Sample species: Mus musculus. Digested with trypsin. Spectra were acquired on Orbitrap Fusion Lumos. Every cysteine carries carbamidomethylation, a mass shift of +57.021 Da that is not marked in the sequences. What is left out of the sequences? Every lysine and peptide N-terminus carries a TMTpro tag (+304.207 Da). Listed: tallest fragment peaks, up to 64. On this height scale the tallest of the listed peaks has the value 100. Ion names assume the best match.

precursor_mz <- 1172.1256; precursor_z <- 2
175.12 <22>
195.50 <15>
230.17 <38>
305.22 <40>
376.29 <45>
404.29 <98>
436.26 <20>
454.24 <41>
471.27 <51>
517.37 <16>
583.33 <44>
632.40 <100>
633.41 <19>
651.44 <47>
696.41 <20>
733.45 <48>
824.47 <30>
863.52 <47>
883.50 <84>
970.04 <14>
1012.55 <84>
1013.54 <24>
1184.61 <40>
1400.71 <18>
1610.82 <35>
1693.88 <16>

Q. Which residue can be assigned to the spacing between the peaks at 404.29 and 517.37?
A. Delta = 113.08; match: leucine or isoleucine (L/I) (residue mass 113.08).

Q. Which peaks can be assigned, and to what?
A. 175.12: y1; 471.27: y4; 883.50: y8; 1012.55: y9; 1184.61: y11; 1610.82: y15; 404.29: b1; 517.37: b2; 632.40: b3; 733.45: b4; 454.24: y4-NH3; 1693.88: y16-H2O; 376.29: a1; 305.22: intact tag

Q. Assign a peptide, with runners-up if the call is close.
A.
1. VLDTPLSEGDEPTTLPAQR (99%)

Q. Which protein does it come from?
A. Spectrin beta chain (Sptb, Q3UGX2), residues 2156 to 2174.

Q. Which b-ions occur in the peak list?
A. b1, b2, b3 and b4.

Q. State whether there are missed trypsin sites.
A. Zero missed sites.